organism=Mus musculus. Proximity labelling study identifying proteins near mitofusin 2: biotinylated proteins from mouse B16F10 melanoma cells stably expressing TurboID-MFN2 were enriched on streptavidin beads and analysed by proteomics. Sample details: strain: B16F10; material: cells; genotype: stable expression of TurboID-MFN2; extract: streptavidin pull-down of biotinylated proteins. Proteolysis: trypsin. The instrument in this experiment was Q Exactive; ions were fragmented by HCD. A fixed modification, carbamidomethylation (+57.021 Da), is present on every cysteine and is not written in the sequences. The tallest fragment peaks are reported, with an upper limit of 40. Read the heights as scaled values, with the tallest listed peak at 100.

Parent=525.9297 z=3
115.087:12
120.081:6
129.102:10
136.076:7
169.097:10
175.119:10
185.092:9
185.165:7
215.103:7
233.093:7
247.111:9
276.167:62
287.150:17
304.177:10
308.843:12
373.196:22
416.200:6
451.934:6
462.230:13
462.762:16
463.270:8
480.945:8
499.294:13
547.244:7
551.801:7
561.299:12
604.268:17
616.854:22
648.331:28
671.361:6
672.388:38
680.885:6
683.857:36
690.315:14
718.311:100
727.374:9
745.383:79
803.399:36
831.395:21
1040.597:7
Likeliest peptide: RSESSGNLPSVADTR (secure, 99%)
Formula: C62H106N22O26 | Monoisotopic mass: 1574.7649 Da | Protein match: A-kinase anchor protein 1, mitochondrial (Akap1, O08715) | Protein positions: 100-114 | Taxon: Mus musculus | Precursor neutral mass: 1574.767 Da
Peak identities: 175.119 y1 | 185.092 internal PS | 276.167 y2 | 373.196 y7 2+ | 416.200 b8 2+ | 462.230 y4 | 547.244 b5 | 561.299 y5 | 604.268 b6 | 648.331 y6 | 690.315 a7 | 718.311 b7 | 727.374 y7-H2O | 745.383 y7 | 803.399 a8 | 831.395 b8